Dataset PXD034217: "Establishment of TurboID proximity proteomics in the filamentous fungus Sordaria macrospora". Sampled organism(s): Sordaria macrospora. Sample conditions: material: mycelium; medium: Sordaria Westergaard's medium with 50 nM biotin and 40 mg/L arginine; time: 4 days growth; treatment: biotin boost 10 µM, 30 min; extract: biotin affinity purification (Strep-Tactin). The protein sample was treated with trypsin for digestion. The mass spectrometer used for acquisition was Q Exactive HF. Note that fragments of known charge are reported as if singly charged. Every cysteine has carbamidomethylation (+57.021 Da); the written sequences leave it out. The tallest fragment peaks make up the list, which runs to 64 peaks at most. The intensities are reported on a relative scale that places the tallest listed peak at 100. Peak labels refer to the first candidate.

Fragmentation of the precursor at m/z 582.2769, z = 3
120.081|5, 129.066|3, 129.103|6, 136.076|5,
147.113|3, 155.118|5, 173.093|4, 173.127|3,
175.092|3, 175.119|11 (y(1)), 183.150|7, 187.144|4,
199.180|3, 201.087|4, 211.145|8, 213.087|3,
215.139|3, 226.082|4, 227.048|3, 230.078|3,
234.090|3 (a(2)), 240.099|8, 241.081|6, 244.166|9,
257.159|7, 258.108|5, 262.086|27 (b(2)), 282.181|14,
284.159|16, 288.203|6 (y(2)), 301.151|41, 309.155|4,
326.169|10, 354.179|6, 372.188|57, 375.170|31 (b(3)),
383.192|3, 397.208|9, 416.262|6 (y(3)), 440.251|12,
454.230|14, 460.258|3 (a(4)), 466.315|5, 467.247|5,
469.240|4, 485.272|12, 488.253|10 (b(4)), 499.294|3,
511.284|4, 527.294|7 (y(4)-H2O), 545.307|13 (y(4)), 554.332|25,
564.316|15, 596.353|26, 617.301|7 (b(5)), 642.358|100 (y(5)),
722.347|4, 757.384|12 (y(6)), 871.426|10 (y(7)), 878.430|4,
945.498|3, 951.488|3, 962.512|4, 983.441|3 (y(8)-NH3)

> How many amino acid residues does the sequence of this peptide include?
14 residues in total.

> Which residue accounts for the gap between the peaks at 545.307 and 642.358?
Observed 97.051, residue mass 97.053, matched to proline (P).

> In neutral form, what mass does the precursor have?
1743.809 Da = 3 × (m/z − 1.00728).

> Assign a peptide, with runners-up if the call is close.
1) TCLLEQENDPT[+27.9949]QLR, probability 0.90

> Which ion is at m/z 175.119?
That peak, m/z 175.119, is y(1): the last residue (R), charge 1+.

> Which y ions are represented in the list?
y1, y2, y3, y4, y5, y6 and y7.

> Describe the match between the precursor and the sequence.
Taking 582.2772 as the calculated m/z, the error equals -0.5 ppm.

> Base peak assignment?
The peak at m/z 642.358 is the ion y(5), which here means the last 5 residues (PTQLR), charge 1+.